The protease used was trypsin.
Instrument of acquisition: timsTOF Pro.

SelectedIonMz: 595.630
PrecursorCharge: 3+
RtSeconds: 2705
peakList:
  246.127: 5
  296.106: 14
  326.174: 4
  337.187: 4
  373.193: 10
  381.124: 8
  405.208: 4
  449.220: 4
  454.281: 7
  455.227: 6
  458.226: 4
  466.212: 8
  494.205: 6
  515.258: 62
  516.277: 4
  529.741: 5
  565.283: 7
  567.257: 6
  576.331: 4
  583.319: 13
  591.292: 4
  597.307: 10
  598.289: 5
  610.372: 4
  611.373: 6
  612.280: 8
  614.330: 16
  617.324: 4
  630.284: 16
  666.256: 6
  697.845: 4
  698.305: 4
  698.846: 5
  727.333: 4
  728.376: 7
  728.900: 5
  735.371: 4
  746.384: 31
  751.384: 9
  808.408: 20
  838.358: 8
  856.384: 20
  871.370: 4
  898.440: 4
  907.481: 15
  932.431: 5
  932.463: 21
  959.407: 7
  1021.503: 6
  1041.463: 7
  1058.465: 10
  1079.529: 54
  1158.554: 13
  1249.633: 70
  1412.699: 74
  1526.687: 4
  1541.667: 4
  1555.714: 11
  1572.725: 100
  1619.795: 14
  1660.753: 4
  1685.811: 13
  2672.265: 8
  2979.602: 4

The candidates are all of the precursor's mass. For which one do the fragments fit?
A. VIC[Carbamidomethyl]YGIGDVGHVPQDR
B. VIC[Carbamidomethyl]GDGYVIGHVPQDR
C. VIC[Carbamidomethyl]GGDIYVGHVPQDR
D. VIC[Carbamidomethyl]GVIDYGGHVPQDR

A, which is VIC[Carbamidomethyl]YGIGDVGHVPQDR.

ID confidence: 99%
Assigned peaks:
1572.725 → y(14)
1412.699 → y(13)
1249.633 → y(12)
515.258 → y(4)
1079.529 → y(10)
808.408 → y(7)
614.330 → y(5)
907.481 → y(8)
1685.811 → y(15)
1555.714 → y(14)-NH3
597.307 → y(5)-NH3
373.193 → b(3)
751.384 → y(6)
381.124 → internal-C[Carbamidomethyl]YG
494.205 → internal-IC[Carbamidomethyl]YG
697.845 → y(13)-H2O++